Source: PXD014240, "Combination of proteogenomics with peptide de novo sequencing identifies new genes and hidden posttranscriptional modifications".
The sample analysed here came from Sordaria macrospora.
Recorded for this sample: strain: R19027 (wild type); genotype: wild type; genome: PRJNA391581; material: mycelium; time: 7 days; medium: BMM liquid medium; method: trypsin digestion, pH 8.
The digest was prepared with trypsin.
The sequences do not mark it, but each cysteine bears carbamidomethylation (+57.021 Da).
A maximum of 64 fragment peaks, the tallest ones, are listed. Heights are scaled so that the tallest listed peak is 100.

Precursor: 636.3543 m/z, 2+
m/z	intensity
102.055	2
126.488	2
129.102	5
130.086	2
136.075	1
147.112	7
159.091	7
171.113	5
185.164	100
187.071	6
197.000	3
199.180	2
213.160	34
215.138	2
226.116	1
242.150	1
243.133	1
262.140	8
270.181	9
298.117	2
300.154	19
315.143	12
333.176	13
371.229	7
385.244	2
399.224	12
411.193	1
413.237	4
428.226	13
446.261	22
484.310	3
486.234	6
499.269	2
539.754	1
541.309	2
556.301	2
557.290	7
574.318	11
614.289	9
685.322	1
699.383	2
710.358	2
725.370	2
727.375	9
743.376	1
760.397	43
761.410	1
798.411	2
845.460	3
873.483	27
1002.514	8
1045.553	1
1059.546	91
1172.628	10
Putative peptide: VLGEIWQIADK (high)
Mods: none | Elemental formula: C59H94N14O17 | Monoisotopic mass: 1270.6921 Da | Precursor mass error: +1.5 ppm | Intensity explained: 90% | Bond coverage: 10 of 10 | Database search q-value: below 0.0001 | Protein match: EDE1 protein (SMACR_08160, A0A8S8ZCT8) | Location: 56-66 | Order taken from the database: none
Assigned peaks:
y1 147.112
y2 262.140
y3 333.176
y4 446.261
y5 574.318
y6 760.397
y7 873.483
y8 1002.514
y9 1059.546
y10 1172.628
b2 213.160
b3 270.181
b4 399.224
y1-H2O 129.102
y1-NH3 130.086
y5-NH3 557.290
y6-NH3 743.376
a2 185.164
a4 371.229
int LG 171.113
int GE 187.071
int EI-CO 215.138
int QI 242.150
int EI 243.133
int LGE 300.154
int WQ 315.143
int LGEI 413.237
int IWQ 428.226
int GEIW 486.234
int WQIA 499.269
int IWQI 541.309
imm E 102.055
imm W 159.091